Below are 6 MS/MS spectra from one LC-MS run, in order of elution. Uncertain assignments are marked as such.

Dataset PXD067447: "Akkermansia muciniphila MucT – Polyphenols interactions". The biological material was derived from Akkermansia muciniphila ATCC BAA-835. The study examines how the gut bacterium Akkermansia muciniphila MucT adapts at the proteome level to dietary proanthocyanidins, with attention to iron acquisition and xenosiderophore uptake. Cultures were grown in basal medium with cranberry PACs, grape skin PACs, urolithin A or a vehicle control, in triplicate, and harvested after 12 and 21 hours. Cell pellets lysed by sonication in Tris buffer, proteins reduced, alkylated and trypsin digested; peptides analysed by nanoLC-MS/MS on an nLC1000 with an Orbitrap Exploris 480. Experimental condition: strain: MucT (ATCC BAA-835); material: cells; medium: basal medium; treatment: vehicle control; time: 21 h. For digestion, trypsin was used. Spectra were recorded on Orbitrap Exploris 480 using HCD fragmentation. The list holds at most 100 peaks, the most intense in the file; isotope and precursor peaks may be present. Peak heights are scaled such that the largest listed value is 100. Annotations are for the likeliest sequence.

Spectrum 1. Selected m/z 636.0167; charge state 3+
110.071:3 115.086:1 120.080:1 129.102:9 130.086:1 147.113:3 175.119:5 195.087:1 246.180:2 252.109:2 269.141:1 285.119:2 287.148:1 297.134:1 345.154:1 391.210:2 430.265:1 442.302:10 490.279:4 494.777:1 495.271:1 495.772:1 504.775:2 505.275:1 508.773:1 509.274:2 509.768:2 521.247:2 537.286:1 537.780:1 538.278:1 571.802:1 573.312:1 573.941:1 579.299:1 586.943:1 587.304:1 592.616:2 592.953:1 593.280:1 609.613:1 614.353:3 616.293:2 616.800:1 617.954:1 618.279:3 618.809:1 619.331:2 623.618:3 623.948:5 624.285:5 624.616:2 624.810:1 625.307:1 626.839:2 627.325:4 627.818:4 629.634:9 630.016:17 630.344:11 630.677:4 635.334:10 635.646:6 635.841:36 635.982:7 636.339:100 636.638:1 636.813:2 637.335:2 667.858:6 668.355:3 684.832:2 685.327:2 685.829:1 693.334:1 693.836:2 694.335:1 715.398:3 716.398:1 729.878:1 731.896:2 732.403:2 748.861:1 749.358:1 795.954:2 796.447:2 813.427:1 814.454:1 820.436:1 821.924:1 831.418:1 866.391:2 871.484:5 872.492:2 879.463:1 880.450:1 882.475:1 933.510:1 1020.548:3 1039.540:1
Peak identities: y1 at 147.11, y2 at 246.18, y4 at 430.27, y6 at 614.35, y7 at 715.40, y8 at 814.45, y9 at 871.48, y10++ at 504.78, y13++ at 619.33, y14++ at 667.86, y15++ at 731.90, y16++ at 795.95, y1-H2O at 129.10, y1-NH3 at 130.09, b2-H2O at 297.13, b8-NH3 at 880.45, b9-H2O++ at 508.77, b9-NH3++ at 509.27, b10-H2O++ at 537.29, b10-NH3++ at 537.78, b11-NH3++ at 587.30, b14-NH3++ at 729.88, b16-NH3++ at 821.92, a2 at 287.15, prec-NH3+++ at 630.02, int(PASAHG) at 521.25, imm(H) at 110.07, y10++ 13C at 505.28, b10-NH3++ 13C at 538.28, y14++ 13C at 668.36, y7 13C at 716.40, y15++ 13C at 732.40, y9 13C at 872.49
Sequence: QWKKPASAHGVTPSPSVK isolated at M+1
Confidence: 99%
Other possibilities: n/a
Share of listed intensity explained: 23%
Organism: Akkermansia muciniphila
Measured neutral mass: 1905.028 Da (M+1 peak)

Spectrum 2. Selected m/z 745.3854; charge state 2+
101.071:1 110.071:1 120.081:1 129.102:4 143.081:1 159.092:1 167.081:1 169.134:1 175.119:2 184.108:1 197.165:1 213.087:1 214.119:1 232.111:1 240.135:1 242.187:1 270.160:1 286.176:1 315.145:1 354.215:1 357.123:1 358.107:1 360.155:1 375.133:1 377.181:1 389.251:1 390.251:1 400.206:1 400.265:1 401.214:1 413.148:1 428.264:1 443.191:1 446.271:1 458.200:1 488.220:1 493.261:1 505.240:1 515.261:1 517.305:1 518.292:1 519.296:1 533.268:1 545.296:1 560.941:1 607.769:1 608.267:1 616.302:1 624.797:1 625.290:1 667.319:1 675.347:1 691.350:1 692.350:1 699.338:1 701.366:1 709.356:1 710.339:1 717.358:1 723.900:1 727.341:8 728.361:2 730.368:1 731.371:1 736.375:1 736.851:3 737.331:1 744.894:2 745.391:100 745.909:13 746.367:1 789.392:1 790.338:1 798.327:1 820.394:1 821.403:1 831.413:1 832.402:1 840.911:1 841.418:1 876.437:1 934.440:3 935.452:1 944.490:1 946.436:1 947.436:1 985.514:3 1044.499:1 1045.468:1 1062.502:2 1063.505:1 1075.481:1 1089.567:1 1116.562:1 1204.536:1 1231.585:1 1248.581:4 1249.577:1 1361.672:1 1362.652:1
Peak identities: y1 at 175.12, y3 at 389.25, y4 at 446.27, y5 at 517.31, y6 at 691.35, y7 at 820.39, y8 at 934.44, y9 at 1062.50, y10 at 1248.58, y10++ at 624.80, y11 at 1361.67, b2 at 242.19, b3 at 428.26, b6++ at 400.21, b8 at 1044.50, y9-NH3 at 1045.47, a3 at 400.27, prec-H2O++ at 736.38, int(EC[+71.0371]A-H2O) at 357.12, int(EC[+71.0371]A) at 375.13, imm(Q) at 101.07, imm(W) at 159.09, y6 13C at 692.35, y7 13C at 821.40, y9 13C at 1063.51, y10 13C at 1249.58
Sequence: KIWQNEC[+71.0371]AGTIR
Confidence: 90%
Other possibilities: n/a
Share of listed intensity explained: 12%
Organism: Akkermansia muciniphila
Measured neutral mass: 1488.756 Da

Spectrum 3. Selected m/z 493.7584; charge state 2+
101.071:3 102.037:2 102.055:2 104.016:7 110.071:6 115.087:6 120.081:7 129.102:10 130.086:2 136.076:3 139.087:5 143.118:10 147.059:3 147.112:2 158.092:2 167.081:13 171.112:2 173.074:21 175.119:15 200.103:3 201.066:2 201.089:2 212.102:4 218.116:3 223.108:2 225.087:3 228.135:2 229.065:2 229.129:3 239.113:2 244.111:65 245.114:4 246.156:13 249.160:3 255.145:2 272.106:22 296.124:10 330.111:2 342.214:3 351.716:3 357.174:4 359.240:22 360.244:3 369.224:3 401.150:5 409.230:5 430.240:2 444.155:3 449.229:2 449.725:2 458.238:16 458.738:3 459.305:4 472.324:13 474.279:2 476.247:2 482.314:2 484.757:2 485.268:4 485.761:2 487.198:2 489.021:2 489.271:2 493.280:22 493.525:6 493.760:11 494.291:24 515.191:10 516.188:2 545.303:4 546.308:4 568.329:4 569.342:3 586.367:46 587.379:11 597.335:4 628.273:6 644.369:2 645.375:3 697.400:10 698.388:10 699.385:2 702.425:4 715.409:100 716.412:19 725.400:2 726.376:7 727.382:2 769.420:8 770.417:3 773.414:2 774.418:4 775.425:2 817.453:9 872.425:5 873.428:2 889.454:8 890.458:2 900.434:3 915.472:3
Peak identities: y1 at 175.12, y2 at 246.16, y3 at 359.24, y4 at 472.32, y5 at 586.37, b3 at 401.15, b4 at 515.19, b5 at 628.27, y1-NH3 at 158.09, y2-NH3 at 229.13, y3-NH3 at 342.21, y5-NH3 at 569.34, a4 at 487.20, prec-H2O++ at 484.76, prec++ at 493.76, imm(Q) at 101.07, y3 13C at 360.24
Sequence: [+26.0157]-QMDNILAR
Confidence: 90%
Other possibilities: n/a
Share of listed intensity explained: 22%
Organism: Akkermansia muciniphila
Measured neutral mass: 985.502 Da

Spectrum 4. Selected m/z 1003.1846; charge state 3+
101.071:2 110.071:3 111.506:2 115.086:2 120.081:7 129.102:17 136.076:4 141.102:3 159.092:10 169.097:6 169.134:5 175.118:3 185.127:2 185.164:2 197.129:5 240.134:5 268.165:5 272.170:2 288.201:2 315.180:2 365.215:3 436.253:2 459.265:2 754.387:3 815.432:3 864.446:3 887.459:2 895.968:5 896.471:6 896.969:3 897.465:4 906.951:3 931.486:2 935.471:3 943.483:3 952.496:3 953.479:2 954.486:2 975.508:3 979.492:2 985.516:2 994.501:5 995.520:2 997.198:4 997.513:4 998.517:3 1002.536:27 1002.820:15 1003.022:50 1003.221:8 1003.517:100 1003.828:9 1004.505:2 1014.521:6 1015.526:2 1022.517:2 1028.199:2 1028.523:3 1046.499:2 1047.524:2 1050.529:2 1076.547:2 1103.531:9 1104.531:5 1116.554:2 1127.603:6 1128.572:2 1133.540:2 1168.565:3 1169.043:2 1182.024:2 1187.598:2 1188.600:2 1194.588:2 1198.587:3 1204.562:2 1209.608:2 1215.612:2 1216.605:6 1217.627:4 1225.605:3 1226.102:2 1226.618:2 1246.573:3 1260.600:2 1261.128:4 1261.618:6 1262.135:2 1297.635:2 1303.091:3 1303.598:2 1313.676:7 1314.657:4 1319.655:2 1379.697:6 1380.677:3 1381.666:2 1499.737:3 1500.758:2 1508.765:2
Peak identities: y1 at 175.12, y4 at 459.27, y8 at 815.43, y9 at 943.48, y10 at 1046.50, y11 at 1103.53, y12 at 1216.61, y13 at 1379.70, y14++ at 754.39, b10 at 1014.52, b11 at 1127.60, b12 at 1313.68, b13 at 1499.74, b15++ at 895.97, b16++ at 952.50, y12-H2O at 1198.59, y22-H2O++ at 1209.61, b2-NH3++ at 120.08, b10-NH3 at 997.51, b15-NH3++ at 887.46, b20-NH3++ at 1116.55, imm(Q) at 101.07, imm(Y) at 136.08, imm(W) at 159.09, b15++ 13C at 896.47, b15++ 13C2 at 896.97, b15++ 13C3 at 897.47, b10-NH3 13C at 998.52, b10 13C at 1015.53, y11 13C at 1104.53
Sequence: RVSVEAGVTDLWWKYLGCQGEAVGINR isolated at M+1
Confidence: 90%
Other possibilities: n/a
Share of listed intensity explained: 24%
Organism: Akkermansia muciniphila
Measured neutral mass: 3006.532 Da (M+1 peak)

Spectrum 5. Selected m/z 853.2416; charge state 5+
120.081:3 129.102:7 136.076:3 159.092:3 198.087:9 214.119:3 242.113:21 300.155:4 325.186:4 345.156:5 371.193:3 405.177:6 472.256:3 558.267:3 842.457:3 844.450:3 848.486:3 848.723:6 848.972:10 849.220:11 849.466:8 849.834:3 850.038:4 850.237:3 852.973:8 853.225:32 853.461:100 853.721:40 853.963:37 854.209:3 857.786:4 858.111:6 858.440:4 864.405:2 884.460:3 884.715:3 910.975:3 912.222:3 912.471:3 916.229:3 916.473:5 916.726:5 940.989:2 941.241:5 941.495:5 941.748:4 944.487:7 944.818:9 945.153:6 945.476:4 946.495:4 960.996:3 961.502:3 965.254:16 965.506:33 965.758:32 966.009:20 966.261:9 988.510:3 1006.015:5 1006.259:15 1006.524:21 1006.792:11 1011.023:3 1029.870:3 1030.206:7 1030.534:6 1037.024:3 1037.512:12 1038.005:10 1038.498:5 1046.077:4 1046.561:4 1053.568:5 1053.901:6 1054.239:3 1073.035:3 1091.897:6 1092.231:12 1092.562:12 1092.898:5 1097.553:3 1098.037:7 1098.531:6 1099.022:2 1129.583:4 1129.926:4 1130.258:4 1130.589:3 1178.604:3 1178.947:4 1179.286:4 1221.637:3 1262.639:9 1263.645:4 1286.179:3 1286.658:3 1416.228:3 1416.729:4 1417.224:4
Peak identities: y7 at 848.49, y18++ at 1046.08, y22++ at 1286.18, y22+++ at 857.79, y24++ at 1416.23, y24+++ at 944.49, y27+++ at 1029.87, y28+++ at 1091.90, y29+++ at 1129.58, y30+++ at 1178.60, y33+++ at 1286.66, b2 at 242.11, b3 at 405.18, y8-NH3 at 946.50, a2 at 214.12, prec-NH3^5 at 849.83, int(PVQ) at 325.19, int(GAIE) at 371.19, int(PVQF) at 472.26, imm(F) at 120.08, imm(Y) at 136.08, imm(W) at 159.09, prec-NH3^5 13C at 850.04, prec-NH3^5 13C2 at 850.24, y24+++ 13C at 944.82, y24+++ 13C2 at 945.15, y27+++ 13C at 1030.21, y27+++ 13C2 at 1030.53, y28+++ 13C at 1092.23, y28+++ 13C2 at 1092.56, y28+++ 13C3 at 1092.90, y29+++ 13C at 1129.93, y29+++ 13C2 at 1130.26, y29+++ 13C3 at 1130.59, y30+++ 13C at 1178.95, y30+++ 13C2 at 1179.29, y24++ 13C at 1416.73, y24++ 13C2 at 1417.22
Sequence: [+26.0157]-TNYPVQFIWAGKPYPMDHGAIEIFNRLNDLTAKYPR
Confidence: 30%
Other possibilities: n/a
Measured neutral mass: 4261.172 Da

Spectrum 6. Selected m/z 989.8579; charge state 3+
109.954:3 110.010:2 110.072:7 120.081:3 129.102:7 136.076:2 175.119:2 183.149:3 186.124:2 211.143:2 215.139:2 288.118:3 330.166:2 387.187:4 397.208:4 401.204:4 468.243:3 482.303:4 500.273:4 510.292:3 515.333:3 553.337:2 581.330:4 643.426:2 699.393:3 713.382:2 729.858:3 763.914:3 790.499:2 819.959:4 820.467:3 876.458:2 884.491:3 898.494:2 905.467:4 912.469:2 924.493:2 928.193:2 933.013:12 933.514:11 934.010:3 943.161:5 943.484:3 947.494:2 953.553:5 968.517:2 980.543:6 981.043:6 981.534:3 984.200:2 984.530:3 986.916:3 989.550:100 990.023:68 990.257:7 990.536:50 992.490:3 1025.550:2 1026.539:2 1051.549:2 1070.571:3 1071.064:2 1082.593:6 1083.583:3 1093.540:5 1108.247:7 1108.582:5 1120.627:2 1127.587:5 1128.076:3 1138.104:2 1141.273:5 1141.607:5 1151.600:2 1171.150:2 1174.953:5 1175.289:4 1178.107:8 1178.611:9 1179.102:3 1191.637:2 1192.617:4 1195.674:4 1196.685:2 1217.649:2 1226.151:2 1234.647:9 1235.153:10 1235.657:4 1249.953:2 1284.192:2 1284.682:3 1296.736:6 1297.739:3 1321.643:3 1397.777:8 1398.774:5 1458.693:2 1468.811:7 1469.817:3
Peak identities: -
Sequence: no peptide assigned
Measured neutral mass: 2966.552 Da